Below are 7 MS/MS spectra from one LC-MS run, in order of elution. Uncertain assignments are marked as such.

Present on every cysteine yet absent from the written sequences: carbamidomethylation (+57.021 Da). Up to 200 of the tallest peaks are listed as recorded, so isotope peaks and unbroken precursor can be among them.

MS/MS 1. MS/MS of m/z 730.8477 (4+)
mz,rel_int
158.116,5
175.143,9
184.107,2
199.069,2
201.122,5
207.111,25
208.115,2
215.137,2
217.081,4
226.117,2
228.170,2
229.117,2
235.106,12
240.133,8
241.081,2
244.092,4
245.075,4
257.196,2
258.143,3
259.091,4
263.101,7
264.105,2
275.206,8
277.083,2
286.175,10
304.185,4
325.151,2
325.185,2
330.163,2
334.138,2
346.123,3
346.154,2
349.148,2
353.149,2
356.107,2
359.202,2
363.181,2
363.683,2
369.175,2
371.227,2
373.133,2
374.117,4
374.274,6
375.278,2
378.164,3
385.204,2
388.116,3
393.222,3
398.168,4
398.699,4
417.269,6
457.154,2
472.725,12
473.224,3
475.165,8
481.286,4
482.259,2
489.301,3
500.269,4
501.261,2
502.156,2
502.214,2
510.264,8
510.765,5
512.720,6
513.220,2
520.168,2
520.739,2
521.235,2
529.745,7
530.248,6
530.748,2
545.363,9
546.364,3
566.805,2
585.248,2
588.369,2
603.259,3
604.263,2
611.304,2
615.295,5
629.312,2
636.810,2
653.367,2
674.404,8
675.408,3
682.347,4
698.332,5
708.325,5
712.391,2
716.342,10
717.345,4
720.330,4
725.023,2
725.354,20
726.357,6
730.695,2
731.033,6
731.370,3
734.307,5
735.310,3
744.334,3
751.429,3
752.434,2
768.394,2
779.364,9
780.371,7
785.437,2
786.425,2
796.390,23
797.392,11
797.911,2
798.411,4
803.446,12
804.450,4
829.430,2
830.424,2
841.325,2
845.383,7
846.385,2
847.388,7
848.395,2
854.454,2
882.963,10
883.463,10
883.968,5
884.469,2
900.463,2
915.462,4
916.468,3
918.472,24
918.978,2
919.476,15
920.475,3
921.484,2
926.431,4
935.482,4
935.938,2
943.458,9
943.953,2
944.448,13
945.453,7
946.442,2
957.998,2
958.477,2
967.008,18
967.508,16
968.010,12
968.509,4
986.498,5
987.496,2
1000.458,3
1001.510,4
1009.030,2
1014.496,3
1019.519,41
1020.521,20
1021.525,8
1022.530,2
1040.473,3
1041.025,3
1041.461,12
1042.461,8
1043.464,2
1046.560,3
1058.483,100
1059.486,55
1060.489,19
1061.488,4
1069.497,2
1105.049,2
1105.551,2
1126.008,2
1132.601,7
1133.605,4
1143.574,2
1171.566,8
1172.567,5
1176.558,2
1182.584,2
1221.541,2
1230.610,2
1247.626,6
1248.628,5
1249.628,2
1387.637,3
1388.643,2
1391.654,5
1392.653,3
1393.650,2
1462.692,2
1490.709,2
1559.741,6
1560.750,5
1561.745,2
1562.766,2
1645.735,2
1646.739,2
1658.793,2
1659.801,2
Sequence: AYYANEEM(ox)PAGLGDRCELLYVDVKK
Match probability: 99%
Alternative assignments: none
Monoisotopic mass: 2919.3783 Da
Measured neutral mass: 2919.362 Da
Fragment annotation:
mz,ion
275.206,y2
374.274,y3
489.301,y4
588.369,y5
751.429,y6
797.911,y13++
854.454,y14++
882.963,y15++
967.008,y17++
1105.049,y19++
235.106,b2
398.168,b3
841.325,b7
1387.637,b24++
257.196,y2-H2O
286.175,y5-NH3++
957.998,y17-H2O++
207.111,a2
208.115,a2 isotope
375.278,y3 isotope
752.434,y6 isotope
798.411,y13++ isotope
883.463,y15++ isotope
883.968,y15++ 2nd isotope
884.469,y15++ 3rd isotope
967.508,y17++ isotope
968.010,y17++ 2nd isotope
968.509,y17++ 3rd isotope
1105.551,y19++ isotope

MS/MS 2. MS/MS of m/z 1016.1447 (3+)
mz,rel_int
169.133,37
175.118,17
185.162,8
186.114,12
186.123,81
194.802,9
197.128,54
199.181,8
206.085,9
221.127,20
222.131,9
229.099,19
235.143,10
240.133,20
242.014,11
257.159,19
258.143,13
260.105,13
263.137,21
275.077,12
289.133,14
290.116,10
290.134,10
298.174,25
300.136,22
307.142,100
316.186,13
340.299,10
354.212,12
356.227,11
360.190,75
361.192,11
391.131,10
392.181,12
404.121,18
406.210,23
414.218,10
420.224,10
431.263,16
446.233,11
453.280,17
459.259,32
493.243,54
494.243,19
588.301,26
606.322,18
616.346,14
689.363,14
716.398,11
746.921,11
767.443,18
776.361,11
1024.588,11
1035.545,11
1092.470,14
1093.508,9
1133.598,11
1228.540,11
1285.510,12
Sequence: AGKPVYVEKPMALTFEECNEM(ox)ISVCK
Match probability: 80%
Alternative assignments: AGKPVYVEKPM(ox)ALTFEECNEMISVCK - 10%
Same sequence; the site is what is uncertain.
Measured neutral mass: 3045.412 Da
Fragment annotation for the first candidate:
mz,ion
307.142,y2
406.210,y3
493.243,y4
606.322,y5
1285.510,y10
257.159,b3
354.212,b4
453.280,b5
616.346,b6
289.133,y2-H2O
290.116,y2-NH3
689.363,y6-CH4SO
1092.470,y9-CH4SO
240.133,b3-NH3
414.218,b8-NH3++
300.136,PMA internal
360.190,PVY internal
392.181,YVE internal
404.121,ECN internal
459.259,PVYV internal
588.301,PVYVE internal
716.398,PVYVEK internal
361.192,PVY internal isotope
494.243,y4 isotope

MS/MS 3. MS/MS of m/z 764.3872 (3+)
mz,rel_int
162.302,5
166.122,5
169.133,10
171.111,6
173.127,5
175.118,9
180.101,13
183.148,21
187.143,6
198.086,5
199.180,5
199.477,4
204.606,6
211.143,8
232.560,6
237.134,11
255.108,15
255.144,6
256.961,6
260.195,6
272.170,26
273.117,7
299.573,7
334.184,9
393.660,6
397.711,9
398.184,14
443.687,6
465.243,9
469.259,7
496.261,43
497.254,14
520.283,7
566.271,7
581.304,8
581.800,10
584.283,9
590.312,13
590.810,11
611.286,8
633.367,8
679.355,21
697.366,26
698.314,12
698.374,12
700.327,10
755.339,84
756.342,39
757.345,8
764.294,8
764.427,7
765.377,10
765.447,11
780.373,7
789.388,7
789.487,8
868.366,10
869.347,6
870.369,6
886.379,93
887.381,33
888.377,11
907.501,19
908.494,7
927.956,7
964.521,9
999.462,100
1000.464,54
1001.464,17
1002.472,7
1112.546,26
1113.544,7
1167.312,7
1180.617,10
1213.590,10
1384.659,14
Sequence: IM(ox)HVSLPIGNTILMGSDSHPR
Match probability: 99%
Alternative assignments: none
Monoisotopic mass: 2290.1562 Da
Measured neutral mass: 2290.140 Da
Fragment annotation:
mz,ion
175.118,y1
272.170,y2
496.261,y4
611.286,y5
698.314,y6
755.339,y7
886.379,y8
999.462,y9
1112.546,y10
1213.590,y11
1384.659,y13
398.184,b3
497.254,b4
584.283,b5
697.366,b6
397.711,b7++
907.501,b8
964.521,b9
590.312,b11++
255.144,y2-NH3
868.366,y8-H2O
869.347,y8-NH3
789.388,y15-NH3++
334.184,b3-CH4SO
520.283,b5-CH4SO
566.271,b5-H2O
633.367,b6-CH4SO
679.355,b6-H2O
581.304,b11-H2O++
581.800,b11-NH3++
469.259,a4
171.111,IG internal
183.148,LP-CO internal
211.143,LP internal
237.134,HV internal
255.108,GNT-H2O internal
273.117,GNT internal
590.810,b11++ isotope
698.374,b6 isotope
756.342,y7 isotope
757.345,y7 2nd isotope
887.381,y8 isotope
888.377,y8 2nd isotope
1000.464,y9 isotope
1001.464,y9 2nd isotope
1002.472,y9 3rd isotope
1113.544,y10 isotope

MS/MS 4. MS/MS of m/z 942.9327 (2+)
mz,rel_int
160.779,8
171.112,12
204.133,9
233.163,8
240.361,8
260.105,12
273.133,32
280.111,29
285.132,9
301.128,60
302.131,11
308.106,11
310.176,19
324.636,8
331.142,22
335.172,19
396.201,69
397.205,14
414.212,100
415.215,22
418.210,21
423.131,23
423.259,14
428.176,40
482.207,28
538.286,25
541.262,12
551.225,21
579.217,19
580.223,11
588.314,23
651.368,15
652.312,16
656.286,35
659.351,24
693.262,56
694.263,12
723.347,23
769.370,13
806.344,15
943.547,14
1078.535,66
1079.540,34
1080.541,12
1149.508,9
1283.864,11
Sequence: AVCFDGQAEAIAGIM(ox)MGK
Match probability: 85%
Alternative assignments: none
Monoisotopic mass: 1883.8580 Da
Measured neutral mass: 1883.851 Da
Fragment annotation:
mz,ion
204.133,y2
335.172,y3
482.207,y4
652.312,y6
723.347,y7
171.112,b2
331.142,b3
418.210,y4-CH4SO
588.314,y6-CH4SO
659.351,y7-CH4SO

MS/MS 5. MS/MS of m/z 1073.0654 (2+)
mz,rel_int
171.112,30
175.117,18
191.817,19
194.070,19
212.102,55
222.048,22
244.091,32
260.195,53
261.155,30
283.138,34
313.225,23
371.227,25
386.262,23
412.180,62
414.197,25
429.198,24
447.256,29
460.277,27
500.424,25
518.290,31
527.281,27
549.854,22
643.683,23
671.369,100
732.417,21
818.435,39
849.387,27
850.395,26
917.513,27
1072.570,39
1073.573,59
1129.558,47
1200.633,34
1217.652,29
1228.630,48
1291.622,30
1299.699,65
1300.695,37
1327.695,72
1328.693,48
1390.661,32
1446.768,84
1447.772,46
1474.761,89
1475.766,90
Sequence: AIVMDGRDIGTVVFPNAELK
Match probability: 90%
Alternative assignments: none
Monoisotopic mass: 2144.1300 Da
Measured neutral mass: 2144.116 Da
Fragment annotation:
mz,ion
260.195,y2
460.277,y4
671.369,y6
818.435,y7
917.513,y8
1129.558,b11
1228.630,b12
1327.695,b13
1474.761,b14
371.227,y3-H2O
1200.633,a12
1299.699,a13
1446.768,a14
283.138,PNA internal
412.180,PNAE internal
447.256,TVVF internal
1300.695,a13 isotope
1328.693,b13 isotope
1447.772,a14 isotope
1475.766,b14 isotope

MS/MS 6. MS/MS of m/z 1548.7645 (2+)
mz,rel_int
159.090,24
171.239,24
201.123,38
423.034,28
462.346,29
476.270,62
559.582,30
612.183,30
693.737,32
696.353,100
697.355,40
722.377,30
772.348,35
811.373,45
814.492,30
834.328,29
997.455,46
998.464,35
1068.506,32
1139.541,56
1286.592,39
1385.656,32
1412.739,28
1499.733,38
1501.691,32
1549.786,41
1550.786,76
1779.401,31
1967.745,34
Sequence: TVGFEQSQIVDASHVLVFAAWDGYSLEK
Match probability: 90%
Alternative assignments: none
Monoisotopic mass: 3095.5240 Da
Measured neutral mass: 3095.514 Da
Fragment annotation:
mz,ion
476.270,y4
696.353,y6
811.373,y7
997.455,y8
1068.506,y9
1139.541,y10
1286.592,y11
1385.656,y12
201.123,b2
1499.733,b14
159.090,Imm-W
697.355,y6 isotope
998.464,y8 isotope

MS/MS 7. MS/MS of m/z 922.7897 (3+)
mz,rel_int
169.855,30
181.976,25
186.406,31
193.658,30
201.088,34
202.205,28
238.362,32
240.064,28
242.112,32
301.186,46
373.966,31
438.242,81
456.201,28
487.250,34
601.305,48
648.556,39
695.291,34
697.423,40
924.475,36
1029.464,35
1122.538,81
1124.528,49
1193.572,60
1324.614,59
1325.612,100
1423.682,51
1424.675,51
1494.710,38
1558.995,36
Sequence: ATSNICTAQVLLAVMAGMYAVYHGPK
Match probability: 90%
Alternative assignments: none
Monoisotopic mass: 2765.3703 Da
Measured neutral mass: 2765.347 Da
Fragment annotation:
mz,ion
301.186,y3
438.242,y4
601.305,y5
1122.538,y10
1193.572,y11
1324.614,y12
1423.682,y13
1494.710,y14
487.250,b5
242.112,b3-H2O
1029.464,b10-NH3
1424.675,y13 isotope

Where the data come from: Sample species: Flavobacterium johnsoniae UW101. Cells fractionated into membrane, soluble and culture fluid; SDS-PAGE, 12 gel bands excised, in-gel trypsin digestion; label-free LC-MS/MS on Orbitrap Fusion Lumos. Recorded for this sample: strain: UW101; material: soluble fraction; extract: SDS-PAGE gel bands, trypsin digest. Enzymatic digestion was performed using trypsin. Acquisition instrument: Orbitrap Fusion Lumos.